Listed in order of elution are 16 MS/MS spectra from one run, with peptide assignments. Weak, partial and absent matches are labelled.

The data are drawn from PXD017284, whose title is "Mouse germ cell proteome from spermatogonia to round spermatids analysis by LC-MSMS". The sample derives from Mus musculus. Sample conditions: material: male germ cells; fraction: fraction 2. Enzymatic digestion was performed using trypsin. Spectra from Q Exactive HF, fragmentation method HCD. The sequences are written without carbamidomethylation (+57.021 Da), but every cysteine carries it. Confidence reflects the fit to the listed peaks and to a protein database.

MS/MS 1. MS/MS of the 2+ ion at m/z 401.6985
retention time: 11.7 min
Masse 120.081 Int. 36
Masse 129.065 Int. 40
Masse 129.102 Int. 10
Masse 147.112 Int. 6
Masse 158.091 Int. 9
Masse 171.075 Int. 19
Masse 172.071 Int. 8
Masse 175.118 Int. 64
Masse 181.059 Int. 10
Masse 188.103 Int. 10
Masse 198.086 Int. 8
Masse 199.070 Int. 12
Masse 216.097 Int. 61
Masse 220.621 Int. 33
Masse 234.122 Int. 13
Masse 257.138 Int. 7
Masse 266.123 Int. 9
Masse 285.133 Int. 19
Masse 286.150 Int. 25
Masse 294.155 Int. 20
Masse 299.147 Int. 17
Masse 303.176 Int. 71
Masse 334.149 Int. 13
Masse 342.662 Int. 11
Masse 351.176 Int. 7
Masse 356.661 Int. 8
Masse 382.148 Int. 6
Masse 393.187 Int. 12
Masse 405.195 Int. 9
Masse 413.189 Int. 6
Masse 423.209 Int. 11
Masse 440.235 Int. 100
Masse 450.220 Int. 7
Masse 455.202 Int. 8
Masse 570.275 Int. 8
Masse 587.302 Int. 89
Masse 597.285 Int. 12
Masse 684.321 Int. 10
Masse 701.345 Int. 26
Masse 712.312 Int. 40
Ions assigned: y1+ +K (147.112), y5+ (587.302), y5++ (294.155), b2+ +QS (216.097), y1-H2O+ (129.102), y5-NH3+ (570.275), b2-H2O+ (198.086), b2-NH3+ (199.070), a2+ (188.103), precursor-NH3++ (393.187)
Candidate: QSDDLPK
Confidence: 30%

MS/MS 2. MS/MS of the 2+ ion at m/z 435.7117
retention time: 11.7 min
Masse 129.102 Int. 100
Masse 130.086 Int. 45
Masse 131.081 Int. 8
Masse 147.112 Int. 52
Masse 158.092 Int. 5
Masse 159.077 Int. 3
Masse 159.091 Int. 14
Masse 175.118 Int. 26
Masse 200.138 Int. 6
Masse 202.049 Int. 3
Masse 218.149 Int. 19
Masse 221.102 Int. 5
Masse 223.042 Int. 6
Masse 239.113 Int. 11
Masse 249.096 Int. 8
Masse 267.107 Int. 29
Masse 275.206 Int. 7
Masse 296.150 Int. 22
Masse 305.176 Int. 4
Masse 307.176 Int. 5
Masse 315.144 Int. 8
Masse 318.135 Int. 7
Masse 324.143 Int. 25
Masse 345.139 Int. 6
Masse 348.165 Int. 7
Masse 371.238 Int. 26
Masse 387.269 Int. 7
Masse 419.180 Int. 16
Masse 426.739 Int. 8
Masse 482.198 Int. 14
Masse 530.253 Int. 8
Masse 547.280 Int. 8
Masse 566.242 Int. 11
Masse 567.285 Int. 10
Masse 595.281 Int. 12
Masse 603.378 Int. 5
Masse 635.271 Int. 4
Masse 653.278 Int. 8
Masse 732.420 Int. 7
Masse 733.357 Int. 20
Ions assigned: y1+ +K (147.112), y2+ +A (218.149), y3+ +S (305.176), y5+ +QN (547.280), y6+ +W (733.357), b2+ +HW (324.143), b4+ +QN (566.242), b5+ +S (653.278), y1-H2O+ (129.102), y1-NH3+ (130.086), y2-H2O+ (200.138), y5-NH3+ (530.253), b5-H2O+ (635.271), b5-H2O++ (318.135), a2+ (296.150), internal SA-CO (131.081), internal SA (159.077), internal WQ (315.144), immonium W (159.091)
Candidate: HWQNSAK
Confidence: 99%
Molecular formula: C38H55N13O11
Explained intensity: 62%
Cleavages seen: 5 of 6
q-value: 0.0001
Protein match: RIKEN cDNA 2900026A02 gene (2900026A02Rik, A0A1B0GR85)
Residues: 1311-1317

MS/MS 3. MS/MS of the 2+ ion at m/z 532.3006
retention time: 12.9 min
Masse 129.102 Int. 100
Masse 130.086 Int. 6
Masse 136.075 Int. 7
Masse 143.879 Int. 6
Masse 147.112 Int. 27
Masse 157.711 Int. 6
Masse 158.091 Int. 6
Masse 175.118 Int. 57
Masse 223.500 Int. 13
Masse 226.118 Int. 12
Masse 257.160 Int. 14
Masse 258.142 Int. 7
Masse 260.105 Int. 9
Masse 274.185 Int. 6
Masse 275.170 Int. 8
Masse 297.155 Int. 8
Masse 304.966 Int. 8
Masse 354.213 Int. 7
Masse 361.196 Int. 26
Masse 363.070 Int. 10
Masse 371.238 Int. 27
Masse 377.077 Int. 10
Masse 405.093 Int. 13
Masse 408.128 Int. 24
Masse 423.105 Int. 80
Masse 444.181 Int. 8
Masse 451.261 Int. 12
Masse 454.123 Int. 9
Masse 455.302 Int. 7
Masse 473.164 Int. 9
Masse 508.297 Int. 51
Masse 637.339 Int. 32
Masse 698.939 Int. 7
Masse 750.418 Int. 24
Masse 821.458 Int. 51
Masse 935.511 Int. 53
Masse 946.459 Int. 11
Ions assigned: y1+ +R (175.118), y2+ +V (274.185), y3+ +P (371.238), y4+ +H (508.297), y5+ +E (637.339), y6+ +I (750.418), y7+ +A (821.458), y8+ +N (935.511), y1-NH3+ (158.091), y2-NH3+ (257.160), y3-NH3+ (354.213), b2-NH3+ (226.118), b3-NH3+ (297.155)
Candidate: KNAIEHPVR
Confidence: 99%
Molecular formula: C46H78N16O13
Explained intensity: 45%
Cleavages seen: 8 of 8
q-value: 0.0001
Protein match: Transmembrane 9 superfamily member 2 (Tm9sf2, P58021)
Residues: 494-502

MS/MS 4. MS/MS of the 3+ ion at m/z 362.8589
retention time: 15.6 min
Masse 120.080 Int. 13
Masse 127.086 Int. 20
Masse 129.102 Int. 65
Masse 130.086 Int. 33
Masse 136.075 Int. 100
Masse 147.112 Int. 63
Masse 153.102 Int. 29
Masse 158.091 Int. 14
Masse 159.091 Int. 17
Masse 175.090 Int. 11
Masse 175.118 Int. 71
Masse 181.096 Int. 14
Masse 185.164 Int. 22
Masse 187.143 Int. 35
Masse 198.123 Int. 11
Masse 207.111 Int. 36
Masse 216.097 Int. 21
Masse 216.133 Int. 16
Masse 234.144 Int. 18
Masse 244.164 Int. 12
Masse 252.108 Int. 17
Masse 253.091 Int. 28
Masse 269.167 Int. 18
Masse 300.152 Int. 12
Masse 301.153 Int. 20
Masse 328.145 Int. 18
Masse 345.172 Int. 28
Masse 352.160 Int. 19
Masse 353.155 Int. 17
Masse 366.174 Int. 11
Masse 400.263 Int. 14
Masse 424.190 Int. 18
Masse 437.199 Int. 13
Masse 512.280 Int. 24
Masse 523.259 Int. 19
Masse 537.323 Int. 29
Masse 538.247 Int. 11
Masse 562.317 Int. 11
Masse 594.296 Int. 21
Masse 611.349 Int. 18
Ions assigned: y1+ +K (147.112), y2+ +P (244.164), y3+ +R (400.263), y4+ +H (537.323), y4++ (269.167), y1-H2O+ (129.102), y1-NH3+ (130.086), a2+ (207.111), immonium Y (136.075)
Candidate: AYDSLHRPK
Confidence: 99%
Molecular formula: C48H75N15O14
Explained intensity: 37%
Cleavages seen: 4 of 8
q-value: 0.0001
Protein match: Protein enabled homolog (Enah, E9QKR1)
Residues: 499-507

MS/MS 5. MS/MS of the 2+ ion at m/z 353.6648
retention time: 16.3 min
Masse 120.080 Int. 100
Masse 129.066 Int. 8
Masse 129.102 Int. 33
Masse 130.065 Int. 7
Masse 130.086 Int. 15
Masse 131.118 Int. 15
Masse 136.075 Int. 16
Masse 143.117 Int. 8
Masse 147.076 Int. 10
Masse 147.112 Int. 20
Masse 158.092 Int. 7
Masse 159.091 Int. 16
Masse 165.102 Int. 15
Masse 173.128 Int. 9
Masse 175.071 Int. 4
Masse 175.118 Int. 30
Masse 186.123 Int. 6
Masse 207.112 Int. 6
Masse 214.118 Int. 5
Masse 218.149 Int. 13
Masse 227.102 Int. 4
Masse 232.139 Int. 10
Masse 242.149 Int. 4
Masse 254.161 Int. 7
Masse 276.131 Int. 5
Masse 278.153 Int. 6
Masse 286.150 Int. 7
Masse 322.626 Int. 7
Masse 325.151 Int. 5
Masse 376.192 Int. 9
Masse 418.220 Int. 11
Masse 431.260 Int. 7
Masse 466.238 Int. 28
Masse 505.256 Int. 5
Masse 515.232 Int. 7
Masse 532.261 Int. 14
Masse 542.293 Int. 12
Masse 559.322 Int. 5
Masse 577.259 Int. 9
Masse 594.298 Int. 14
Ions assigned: y1+ +R (175.118), y2+ +G (232.139), y4+ +SG (376.192), y1-NH3+ (158.092), immonium W (159.091)
Candidate: SGWSGGR
Confidence: 90%
Molecular formula: C29H43N11O10
Explained intensity: 14%
Cleavages seen: 3 of 6
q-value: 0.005
Protein match: ATP-dependent RNA helicase DDX50 (Ddx50, Q99MJ9)
Residues: 677-683

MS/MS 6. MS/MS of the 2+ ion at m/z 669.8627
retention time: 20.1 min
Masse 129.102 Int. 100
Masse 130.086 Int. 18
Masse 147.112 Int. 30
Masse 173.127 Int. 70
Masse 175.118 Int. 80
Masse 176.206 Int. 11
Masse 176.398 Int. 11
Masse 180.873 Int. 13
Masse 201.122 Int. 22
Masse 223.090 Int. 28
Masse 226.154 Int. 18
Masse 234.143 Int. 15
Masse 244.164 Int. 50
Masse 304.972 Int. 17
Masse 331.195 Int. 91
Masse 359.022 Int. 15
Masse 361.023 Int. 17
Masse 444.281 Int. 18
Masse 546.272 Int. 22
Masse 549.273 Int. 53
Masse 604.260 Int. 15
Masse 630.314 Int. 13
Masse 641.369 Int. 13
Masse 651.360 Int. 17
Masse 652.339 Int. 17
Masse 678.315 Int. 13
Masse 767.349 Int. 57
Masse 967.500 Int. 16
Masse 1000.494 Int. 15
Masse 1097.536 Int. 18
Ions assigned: y1+ +K (147.112), y2+ +S (234.143), y3+ +P (331.195), y10+ (1000.494), y11+ +P (1097.536), y11++ (549.273), y1-H2O+ (129.102), y1-NH3+ (130.086)
Candidate: KLPPATSTPDPSK
Confidence: 90%
Molecular formula: C59H99N15O20
Explained intensity: 38%
Cleavages seen: 5 of 12
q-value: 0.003
Protein match: SH3 domain-containing kinase-binding protein 1 (Sh3kbp1, Q8R550)
Residues: 291-303

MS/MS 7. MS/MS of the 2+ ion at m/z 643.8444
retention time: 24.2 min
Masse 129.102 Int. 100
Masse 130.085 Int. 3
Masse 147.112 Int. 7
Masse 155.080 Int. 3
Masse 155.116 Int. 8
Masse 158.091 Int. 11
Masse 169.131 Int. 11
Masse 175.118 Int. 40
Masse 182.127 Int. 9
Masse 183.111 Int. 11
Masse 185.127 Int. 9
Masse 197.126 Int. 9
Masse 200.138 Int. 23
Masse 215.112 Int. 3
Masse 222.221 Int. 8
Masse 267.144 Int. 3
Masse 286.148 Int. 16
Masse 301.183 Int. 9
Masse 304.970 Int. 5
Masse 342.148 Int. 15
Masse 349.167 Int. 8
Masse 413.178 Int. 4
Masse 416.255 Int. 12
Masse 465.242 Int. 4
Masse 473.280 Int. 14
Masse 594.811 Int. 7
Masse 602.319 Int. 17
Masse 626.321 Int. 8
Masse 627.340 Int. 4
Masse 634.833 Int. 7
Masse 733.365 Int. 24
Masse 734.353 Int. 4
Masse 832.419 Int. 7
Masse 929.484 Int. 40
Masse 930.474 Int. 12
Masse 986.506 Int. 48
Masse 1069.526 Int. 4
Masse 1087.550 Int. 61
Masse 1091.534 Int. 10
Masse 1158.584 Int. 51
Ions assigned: y1+ +R (175.118), y4+ +QAV (473.280), y5+ +E (602.319), y6+ +M (733.365), y7+ +V (832.419), y8+ +P (929.484), y8++ (465.242), y9+ +G (986.506), y10+ +T (1087.550), y11+ +A (1158.584), b2+ +KA (200.138), b3+ +T (301.183), y1-NH3+ (158.091), y10-H2O+ (1069.526), b2-H2O+ (182.127), b2-NH3+ (183.111), precursor-H2O++ (634.833), internal GP (155.080), internal PV-CO (169.131), internal PV (197.126)
Candidate: KATGPVMEQAVR
Confidence: 99%
Molecular formula: C54H95N17O17S
Explained intensity: 62%
Cleavages seen: 9 of 11
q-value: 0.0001
Protein match: Probable ATP-dependent RNA helicase DDX56 (Ddx56, Q9D0R4)
Residues: 73-84

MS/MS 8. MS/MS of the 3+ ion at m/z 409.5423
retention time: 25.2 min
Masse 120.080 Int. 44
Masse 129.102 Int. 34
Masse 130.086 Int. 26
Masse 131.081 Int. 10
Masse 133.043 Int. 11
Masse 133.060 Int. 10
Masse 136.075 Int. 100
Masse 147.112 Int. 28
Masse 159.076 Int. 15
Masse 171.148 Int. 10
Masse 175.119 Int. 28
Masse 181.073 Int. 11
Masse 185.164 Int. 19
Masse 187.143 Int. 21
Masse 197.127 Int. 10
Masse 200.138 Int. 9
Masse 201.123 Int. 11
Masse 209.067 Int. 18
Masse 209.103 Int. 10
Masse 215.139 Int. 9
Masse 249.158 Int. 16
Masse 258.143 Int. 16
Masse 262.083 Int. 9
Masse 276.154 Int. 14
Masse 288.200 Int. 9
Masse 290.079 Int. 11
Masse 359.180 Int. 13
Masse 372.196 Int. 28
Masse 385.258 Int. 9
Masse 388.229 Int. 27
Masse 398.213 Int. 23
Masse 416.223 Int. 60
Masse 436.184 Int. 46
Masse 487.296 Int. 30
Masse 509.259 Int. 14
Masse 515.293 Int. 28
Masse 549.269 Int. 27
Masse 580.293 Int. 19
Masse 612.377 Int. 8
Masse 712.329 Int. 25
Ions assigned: y1+ +K (147.112), y2+ +E (276.154), y3+ +C (436.184), y4+ +L (549.269), y5+ +Y (712.329), b4+ (416.223), b5+ +V (515.293), y1-H2O+ (129.102), y1-NH3+ (130.086), y2-H2O+ (258.143), b4-H2O+ (398.213), a4+ (388.229), a5+ (487.296), internal GT-CO (131.081), internal GT (159.076), internal TV (201.123), internal CE-CO (262.083), internal CE (290.079), immonium C(cam) (133.043), immonium Y (136.075)
Candidate: RGTTVYLCEK
Confidence: 99%
Molecular formula: C52H87N15O17S
Explained intensity: 64%
Cleavages seen: 6 of 9
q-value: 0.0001
Protein match: Exosome complex exonuclease RRP44 (Dis3, Q9CSH3)
Residues: 526-535

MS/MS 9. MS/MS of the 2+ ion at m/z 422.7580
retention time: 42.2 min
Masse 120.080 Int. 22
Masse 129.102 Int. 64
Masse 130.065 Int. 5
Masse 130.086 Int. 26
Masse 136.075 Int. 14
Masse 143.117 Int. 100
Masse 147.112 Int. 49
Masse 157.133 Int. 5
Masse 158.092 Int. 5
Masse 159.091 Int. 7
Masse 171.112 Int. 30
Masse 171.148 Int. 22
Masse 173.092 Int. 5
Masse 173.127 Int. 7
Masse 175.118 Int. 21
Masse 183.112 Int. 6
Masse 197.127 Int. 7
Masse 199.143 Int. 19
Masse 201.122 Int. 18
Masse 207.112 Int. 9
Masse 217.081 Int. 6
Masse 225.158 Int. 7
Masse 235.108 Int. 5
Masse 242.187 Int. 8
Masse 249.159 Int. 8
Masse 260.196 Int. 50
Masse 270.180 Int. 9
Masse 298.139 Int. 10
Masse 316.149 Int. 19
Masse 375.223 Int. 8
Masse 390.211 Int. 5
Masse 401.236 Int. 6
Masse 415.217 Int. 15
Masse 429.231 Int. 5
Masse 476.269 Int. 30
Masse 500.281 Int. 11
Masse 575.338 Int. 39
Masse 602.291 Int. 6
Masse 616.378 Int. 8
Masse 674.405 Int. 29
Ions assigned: y1+ +K (147.112), y2+ +I (260.196), y3+ +D (375.223), y4+ +T (476.269), y5+ +V (575.338), y6+ +V (674.405), b2+ +GL (171.112), b3+ +V (270.180), y1-H2O+ (129.102), y1-NH3+ (130.086), a2+ (143.117), a3+ (242.187), internal VV-CO (171.148), internal VT-CO (173.127), internal VT-H2O (183.112), internal VV (199.143), internal VT (201.122), internal TD (217.081), internal VTD-H2O (298.139), internal VTD (316.149), internal VVTD (415.217), internal VTDI (429.231)
Candidate: GLVVTDIK
Confidence: 99%
Molecular formula: C38H69N9O12
Explained intensity: 78%
Cleavages seen: 6 of 7
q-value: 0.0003
Protein match: Chitinase domain-containing protein 1 (Chid1, Q922Q9)
Residues: 49-56

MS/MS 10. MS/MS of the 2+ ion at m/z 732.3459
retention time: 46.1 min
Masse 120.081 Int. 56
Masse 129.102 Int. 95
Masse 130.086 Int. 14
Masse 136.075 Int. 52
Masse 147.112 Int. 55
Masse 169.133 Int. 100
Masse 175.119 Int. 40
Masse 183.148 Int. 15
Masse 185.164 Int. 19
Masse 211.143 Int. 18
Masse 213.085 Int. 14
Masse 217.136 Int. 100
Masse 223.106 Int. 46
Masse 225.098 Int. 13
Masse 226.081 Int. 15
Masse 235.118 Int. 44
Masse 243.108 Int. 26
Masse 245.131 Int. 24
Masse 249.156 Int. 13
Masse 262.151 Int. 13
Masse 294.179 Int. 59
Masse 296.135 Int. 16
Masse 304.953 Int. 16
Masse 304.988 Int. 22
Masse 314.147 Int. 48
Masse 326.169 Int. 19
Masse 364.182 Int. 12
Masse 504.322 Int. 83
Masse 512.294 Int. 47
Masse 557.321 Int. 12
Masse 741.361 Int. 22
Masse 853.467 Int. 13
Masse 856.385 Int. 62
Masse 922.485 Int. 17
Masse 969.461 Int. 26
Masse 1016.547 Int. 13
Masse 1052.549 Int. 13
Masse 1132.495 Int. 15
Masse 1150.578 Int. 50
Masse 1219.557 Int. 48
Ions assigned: y1+ +R (175.119), y2+ +S (262.151), y4+ +HL (512.294), y6+ +ND (741.361), y7+ +D (856.385), y8+ +L (969.461), y10+ +SY (1219.557), b2+ +LM (245.131), a2+ (217.136), internal SYL (364.182), immonium Y (136.075)
Candidate: LMSYLDNDHLSR
Confidence: 99%
Molecular formula: C62H98N18O21S
Explained intensity: 32%
Cleavages seen: 7 of 11
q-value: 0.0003
Protein match: Kelch-like protein 15 (Klhl15, A2AAX3)
Residues: 180-191

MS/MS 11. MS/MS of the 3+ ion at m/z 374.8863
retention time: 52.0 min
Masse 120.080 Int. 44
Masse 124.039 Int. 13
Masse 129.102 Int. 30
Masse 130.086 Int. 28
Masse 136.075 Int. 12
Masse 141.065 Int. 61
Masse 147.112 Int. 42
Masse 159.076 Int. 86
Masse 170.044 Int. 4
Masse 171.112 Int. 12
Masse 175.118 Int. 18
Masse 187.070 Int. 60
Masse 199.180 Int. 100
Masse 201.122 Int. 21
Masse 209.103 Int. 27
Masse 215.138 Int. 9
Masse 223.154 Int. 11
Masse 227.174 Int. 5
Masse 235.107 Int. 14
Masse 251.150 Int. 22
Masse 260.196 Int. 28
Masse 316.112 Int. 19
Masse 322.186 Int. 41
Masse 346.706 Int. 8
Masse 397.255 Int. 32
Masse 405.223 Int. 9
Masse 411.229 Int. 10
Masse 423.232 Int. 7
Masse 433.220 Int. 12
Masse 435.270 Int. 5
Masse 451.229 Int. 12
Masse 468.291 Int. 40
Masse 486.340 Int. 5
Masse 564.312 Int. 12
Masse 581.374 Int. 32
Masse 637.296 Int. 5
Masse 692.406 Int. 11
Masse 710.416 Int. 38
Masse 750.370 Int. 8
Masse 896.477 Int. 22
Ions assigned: y1+ +K (147.112), y2+ +L (260.196), y3+ +H (397.255), y4+ +A (468.291), y5+ +L (581.374), y6+ +E (710.416), y8+ +GE (896.477), b2+ +LI (227.174), y1-H2O+ (129.102), y1-NH3+ (130.086), y6-H2O+ (692.406), y6-H2O++ (346.706), y7-H2O++ (411.229), b8-H2O++ (423.232), a2+ (199.180), internal GE-CO (159.076), internal IG (171.112), internal GE (187.070), internal AH (209.103), internal HL-CO (223.154), internal HL (251.150), internal GEE (316.112), internal LAH (322.186), internal LAHL (435.270), internal ELAH (451.229)
Candidate: LIGEELAHLK
Confidence: 99%
Molecular formula: C51H87N13O15
Explained intensity: 75%
Cleavages seen: 7 of 9
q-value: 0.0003
Protein match: Ataxin-3 (Atxn3, Q9CVD2)
Residues: 191-200

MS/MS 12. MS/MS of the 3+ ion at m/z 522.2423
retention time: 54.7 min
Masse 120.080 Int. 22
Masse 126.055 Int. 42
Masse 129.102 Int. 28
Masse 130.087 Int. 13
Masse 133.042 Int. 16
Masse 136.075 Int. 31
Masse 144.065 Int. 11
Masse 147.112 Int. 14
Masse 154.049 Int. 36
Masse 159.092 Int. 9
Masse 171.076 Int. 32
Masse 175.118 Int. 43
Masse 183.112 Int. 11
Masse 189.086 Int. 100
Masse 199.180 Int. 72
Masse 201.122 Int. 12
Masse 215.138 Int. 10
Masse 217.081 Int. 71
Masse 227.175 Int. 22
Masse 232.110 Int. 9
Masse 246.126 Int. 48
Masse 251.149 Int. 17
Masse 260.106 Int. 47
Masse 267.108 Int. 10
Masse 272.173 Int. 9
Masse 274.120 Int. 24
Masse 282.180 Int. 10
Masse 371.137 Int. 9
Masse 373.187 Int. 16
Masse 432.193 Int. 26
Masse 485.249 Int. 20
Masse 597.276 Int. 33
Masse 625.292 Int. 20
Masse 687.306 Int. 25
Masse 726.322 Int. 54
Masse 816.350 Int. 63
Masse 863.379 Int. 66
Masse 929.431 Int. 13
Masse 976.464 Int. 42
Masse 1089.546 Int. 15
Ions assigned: y1+ +R (175.118), y4+ +YMQ (597.276), y5+ +E (726.322), y6+ +H (863.379), y6++ (432.193), y7+ +L (976.464), y8+ +I (1089.546), y9++ +C (625.292), b2+ +SE (217.081), a2+ (189.086), internal VC-CO (232.110), internal CI-CO (246.126), internal LH (251.149), internal VC (260.106), internal HE (267.108), internal CI (274.120), internal VCI (373.187), immonium C(cam) (133.042), immonium Y (136.075)
Candidate: SEVCILHEYMQR
Confidence: 99%
Molecular formula: C66H105N19O21S2
Explained intensity: 59%
Cleavages seen: 8 of 11
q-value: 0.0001
Protein match: Microprocessor complex subunit DGCR8 (Dgcr8, Q9EQM6)
Residues: 511-522
Apparently also in the isolation window: LLESDYFR (2+), giving b2+ (227.175), y3+ (485.249), y5+ (687.306), y6+ (816.350), y7+ (929.431)

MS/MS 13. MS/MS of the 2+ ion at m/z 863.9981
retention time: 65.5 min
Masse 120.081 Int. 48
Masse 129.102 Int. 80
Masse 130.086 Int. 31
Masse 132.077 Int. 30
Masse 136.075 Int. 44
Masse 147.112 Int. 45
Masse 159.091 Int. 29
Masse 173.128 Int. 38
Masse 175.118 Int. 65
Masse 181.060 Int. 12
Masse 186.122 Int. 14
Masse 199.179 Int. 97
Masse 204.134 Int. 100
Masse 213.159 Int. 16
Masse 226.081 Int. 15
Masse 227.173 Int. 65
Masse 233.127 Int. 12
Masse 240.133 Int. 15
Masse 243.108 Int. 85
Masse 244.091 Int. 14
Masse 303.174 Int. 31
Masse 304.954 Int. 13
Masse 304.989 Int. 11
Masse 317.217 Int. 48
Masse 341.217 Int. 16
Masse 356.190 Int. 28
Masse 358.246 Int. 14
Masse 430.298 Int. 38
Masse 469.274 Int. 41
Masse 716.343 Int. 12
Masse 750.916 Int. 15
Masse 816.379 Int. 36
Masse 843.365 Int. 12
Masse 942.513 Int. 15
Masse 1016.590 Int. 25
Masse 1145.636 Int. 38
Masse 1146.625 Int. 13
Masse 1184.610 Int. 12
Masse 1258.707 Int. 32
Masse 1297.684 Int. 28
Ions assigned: y1+ +K (147.112), y2+ +G (204.134), y3+ +L (317.217), y4+ +L (430.298), y9+ (1016.590), y10+ +E (1145.636), y11+ +I (1258.707), y13++ +NQ (750.916), b2+ +LI (227.173), b3+ +N (341.217), b4+ +Q (469.274), b10+ (1184.610), b11+ +I (1297.684), y1-H2O+ (129.102), y1-NH3+ (130.086), y2-H2O+ (186.122), a2+ (199.179), internal NQ (243.108), internal INQ (356.190)
Candidate: LINQIESEKEILLGK
Confidence: 99%
Molecular formula: C77H135N19O25
Explained intensity: 63%
Cleavages seen: 10 of 14
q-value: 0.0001
Protein match: LEK1 (Cenpf, Q155P7)
Residues: 622-636

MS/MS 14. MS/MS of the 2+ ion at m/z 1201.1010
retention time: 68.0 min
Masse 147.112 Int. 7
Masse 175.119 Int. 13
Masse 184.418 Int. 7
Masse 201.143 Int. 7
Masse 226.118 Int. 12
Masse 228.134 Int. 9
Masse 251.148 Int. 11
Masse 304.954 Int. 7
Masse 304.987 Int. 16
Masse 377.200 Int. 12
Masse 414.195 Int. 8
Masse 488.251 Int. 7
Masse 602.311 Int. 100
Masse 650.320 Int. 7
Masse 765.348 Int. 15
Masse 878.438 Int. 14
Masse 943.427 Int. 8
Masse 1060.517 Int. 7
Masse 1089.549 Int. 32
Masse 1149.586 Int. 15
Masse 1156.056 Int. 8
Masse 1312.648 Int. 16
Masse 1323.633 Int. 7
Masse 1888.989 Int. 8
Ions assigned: y1+ +K (147.112), y3+ +TE (377.200), y5+ +PQ (602.311), y9+ (1089.549), b2+ +NL (228.134), b4+ +DA (414.195), b6+ +VH (650.320), b7+ +D (765.348), b8+ +I (878.438), b11+ +TVA (1149.586), b12+ +Y (1312.648), internal PQ (226.118), internal PYNI (488.251)
Candidate: NLDAVHDITVAYPYNIPQTEK
Confidence: 99%
Molecular formula: C108H165N27O35
Explained intensity: 71%
Cleavages seen: 10 of 20
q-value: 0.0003
Protein match: Lysocardiolipin acyltransferase 1 (Lclat1, Q3UN02)
Residues: 212-232

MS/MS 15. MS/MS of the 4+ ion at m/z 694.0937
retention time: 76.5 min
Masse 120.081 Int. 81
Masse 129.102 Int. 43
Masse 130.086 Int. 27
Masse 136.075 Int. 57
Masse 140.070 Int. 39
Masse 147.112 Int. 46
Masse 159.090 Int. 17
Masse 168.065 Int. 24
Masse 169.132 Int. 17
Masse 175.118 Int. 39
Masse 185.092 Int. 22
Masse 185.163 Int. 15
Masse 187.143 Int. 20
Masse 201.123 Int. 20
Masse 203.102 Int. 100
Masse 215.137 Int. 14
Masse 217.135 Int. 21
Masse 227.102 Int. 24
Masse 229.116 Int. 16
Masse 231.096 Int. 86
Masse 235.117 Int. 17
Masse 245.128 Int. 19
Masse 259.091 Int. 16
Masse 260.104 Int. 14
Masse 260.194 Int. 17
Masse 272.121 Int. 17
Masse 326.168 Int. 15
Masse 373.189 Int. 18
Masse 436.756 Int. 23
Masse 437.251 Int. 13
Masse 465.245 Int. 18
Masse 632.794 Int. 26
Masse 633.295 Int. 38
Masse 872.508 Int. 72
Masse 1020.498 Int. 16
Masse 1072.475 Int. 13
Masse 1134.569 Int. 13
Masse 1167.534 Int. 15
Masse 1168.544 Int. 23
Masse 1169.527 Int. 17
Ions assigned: y1+ +K (147.112), y2+ +L (260.194), y7+ (872.508), y7++ (436.756), b2+ +TE (231.096), b9+ (1020.498), y1-H2O+ (129.102), y1-NH3+ (130.086), a2+ (203.102), internal TI-CO (187.143), internal EV-CO (201.123), internal TI (215.137), internal PE (227.102), internal EV (229.116), internal HP (235.117), internal EE (259.091), internal PEV (326.168), internal VVEH (465.245), immonium F (120.081)
Candidate: TEVVEHPEVFTIEEMMPHIQHLK
Confidence: 90%
Molecular formula: C124H193N31O37S2
Explained intensity: 58%
Cleavages seen: 5 of 22
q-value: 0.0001
Protein match: Prolyl-tRNA synthetase associated domain-containing protein 1 (Prorsd1, Q9D820)
Residues: 21-43

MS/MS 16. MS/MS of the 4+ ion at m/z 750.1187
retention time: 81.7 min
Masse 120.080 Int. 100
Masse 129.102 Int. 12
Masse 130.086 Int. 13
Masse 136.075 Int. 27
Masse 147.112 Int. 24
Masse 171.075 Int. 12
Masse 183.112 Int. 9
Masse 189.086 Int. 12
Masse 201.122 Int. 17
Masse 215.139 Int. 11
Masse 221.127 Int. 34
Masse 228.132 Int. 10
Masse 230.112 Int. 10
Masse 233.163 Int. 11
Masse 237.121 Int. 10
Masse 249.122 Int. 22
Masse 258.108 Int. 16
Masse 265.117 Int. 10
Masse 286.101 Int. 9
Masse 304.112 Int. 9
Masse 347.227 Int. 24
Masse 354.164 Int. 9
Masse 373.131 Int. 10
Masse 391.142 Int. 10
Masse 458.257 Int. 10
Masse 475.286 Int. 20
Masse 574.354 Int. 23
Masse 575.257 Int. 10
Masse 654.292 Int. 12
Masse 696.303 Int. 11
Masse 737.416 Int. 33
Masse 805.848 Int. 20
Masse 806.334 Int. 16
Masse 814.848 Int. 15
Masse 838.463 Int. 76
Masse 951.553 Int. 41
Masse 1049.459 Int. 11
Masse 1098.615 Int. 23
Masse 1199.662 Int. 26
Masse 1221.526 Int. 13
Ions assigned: y1+ +K (147.112), y3+ +SL (347.227), y4+ +Q (475.286), y5+ +V (574.354), y6+ +Y (737.416), y7+ +T (838.463), y8+ +I (951.553), y9+ +F (1098.615), y10+ +T (1199.662), b2+ +QE (258.108), b15++ (814.848), y1-H2O+ (129.102), y1-NH3+ (130.086), y4-NH3+ (458.257), b3-NH3+ (354.164), b9-NH3+ (1049.459), b10-H2O++ (575.257), b11-NH3+ (1221.526), b12-H2O++ (654.292), b15-H2O++ (805.848), b15-NH3++ (806.334), a2+ (230.112), internal ST-H2O (171.075), internal VT-H2O (183.112), internal ST (189.086), internal VT (201.122), internal IT (215.139), internal TF-CO (221.127), internal VQ (228.132), internal TY-CO (237.121), internal TF (249.122), internal TY (265.117), internal TSD-H2O (286.101), internal TSD (304.112), internal STSD (391.142), immonium F (120.080), immonium Y (136.075)
Candidate: QELEQHSVDTASTSDAVTFITYVQSLK
Confidence: 90%
Molecular formula: C130H205N33O48
Explained intensity: 96%
Cleavages seen: 11 of 26
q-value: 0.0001
Protein match: Cytoplasmic dynein 1 heavy chain 1 (Dync1h1, Q9JHU4)
Residues: 1149-1175